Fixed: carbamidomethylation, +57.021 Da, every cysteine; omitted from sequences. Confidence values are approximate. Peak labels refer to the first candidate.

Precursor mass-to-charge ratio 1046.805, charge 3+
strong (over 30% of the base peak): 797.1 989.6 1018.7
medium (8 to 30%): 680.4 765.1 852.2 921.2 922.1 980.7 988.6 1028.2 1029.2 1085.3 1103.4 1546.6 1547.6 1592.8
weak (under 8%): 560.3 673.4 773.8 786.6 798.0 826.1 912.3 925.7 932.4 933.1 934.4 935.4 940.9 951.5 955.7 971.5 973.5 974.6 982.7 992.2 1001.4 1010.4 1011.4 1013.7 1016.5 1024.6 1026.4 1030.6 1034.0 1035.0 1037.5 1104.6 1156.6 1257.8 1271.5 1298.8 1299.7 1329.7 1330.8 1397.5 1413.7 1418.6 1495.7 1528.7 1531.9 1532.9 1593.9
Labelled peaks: 765.1: b14-H2O^2+, 773.8: b14^2+, 797.1: y15^2+, 934.4: y17^2+, 971.5: y9, 992.2: b18^2+, 1018.7: y19^2+, 1085.3: b10-H2O, 1103.4: b10, 1104.6: b10 isotope, 1156.6: y11, 1271.5: b12, 1418.6: b13, 1495.7: y14, 1546.6: b14, 1547.6: b14 isotope, 1592.8: y15, 1593.9: y15 isotope
Top hit: DDTCHTSQGTPAFQPPEIANGLESFSGFK (0.90)
Formula: C136H200N36O48S
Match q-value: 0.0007
Order not fixed by the main ion series: D1-T10, P11-A12, P16-I18, A19-N20, G21-K29

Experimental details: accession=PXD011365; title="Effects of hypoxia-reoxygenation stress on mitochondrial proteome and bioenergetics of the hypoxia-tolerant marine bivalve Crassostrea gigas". Source species: Magallana gigas. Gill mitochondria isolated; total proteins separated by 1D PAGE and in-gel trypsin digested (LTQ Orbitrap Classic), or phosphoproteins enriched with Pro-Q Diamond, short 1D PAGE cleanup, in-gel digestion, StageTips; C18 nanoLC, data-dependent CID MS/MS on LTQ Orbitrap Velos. The proteins were cleaved with trypsin. Fragment tolerance: 0.5 m/z.